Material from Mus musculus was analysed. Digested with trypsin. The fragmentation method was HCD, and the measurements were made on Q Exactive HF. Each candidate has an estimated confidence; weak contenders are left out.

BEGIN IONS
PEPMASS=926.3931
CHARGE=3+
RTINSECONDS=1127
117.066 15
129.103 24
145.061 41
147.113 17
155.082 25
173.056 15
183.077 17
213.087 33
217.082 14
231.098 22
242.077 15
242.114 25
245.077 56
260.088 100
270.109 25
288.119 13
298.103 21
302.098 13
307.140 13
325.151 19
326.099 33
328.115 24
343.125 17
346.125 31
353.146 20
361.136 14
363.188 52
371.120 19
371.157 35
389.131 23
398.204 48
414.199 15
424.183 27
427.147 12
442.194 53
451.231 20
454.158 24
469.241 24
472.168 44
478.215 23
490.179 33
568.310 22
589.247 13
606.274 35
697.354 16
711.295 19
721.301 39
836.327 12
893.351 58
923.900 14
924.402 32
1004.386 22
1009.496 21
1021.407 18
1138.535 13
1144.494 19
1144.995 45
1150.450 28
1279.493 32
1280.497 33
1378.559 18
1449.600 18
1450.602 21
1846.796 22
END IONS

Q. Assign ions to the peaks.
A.
147.113,y1 +K
363.188,y3 +SE
478.215,y4 +D
606.274,y5 +Q
721.301,y6 +D
836.327,y7 +D
893.351,y8 +G
1021.407,y9 +Q
1150.450,y10 +E
1279.493,y11 +E
1378.559,y12 +V
1449.600,y13 +A
1846.796,y17
923.900,y17^2
1144.494,y22^2
145.061,b2 +SG
260.088,b3 +D
389.131,b4 +E
490.179,b5 +T
129.103,y1-H2O
231.098,y4-NH3^2
589.247,y5-NH3
1004.386,y9-NH3
242.077,b3-H2O
371.120,b4-H2O
472.168,b5-H2O
117.066,a2
361.136,a4
155.082,internal-PG
173.056,internal-GD
217.082,internal-SE
242.114,internal-PGS
245.077,internal-DE
270.109,internal-PGD
288.119,internal-SEA
302.098,internal-GDE
328.115,internal-DET-H2O
346.125,internal-DET
371.157,internal-PGSE
398.204,internal-PGDK
442.194,internal-PGSEA
469.241,internal-PGDKA
568.310,internal-PGDKAV
1144.995,y22^2+i
1280.497,y11+i
1450.602,y13+i

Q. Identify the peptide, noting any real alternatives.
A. SGDETPGSEAPGDKAVEEQGDDQDSEK
Chance of being right: 0.99

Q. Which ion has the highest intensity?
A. Identity of m/z 260.088: b3 - the first 3 residues (SGD), charge 1+.

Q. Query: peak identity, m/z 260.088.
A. The m/z 260.088 peak is b3, meaning the first 3 residues (SGD), charge 1+.